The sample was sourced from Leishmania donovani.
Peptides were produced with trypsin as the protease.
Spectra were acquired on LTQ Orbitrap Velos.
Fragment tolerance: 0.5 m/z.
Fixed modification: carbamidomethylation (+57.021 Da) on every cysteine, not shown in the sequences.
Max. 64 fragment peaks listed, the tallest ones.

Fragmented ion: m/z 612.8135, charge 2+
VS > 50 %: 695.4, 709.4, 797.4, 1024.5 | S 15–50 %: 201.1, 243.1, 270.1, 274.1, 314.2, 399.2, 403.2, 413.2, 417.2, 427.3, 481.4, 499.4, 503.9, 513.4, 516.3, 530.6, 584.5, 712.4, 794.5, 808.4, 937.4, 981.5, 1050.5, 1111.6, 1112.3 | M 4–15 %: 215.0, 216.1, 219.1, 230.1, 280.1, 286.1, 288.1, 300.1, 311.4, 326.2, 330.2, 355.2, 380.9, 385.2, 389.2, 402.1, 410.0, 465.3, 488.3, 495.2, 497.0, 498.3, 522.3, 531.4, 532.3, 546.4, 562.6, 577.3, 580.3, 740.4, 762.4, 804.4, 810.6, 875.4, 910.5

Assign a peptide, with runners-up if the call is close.
ISSEIYEEVR
How sure: 0.99

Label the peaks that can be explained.
b2 (201.1); b3-H2O (270.1); y2 (274.1); b3 (288.1); a4 (389.2); b4-H2O (399.2); y3 (403.2); b4 (417.2); y4 (532.3); y5 (695.4); b7-H2O (804.4); y6 (808.4); y7 (937.4); y8 (1024.5); b9 (1050.5); y9 (1111.6)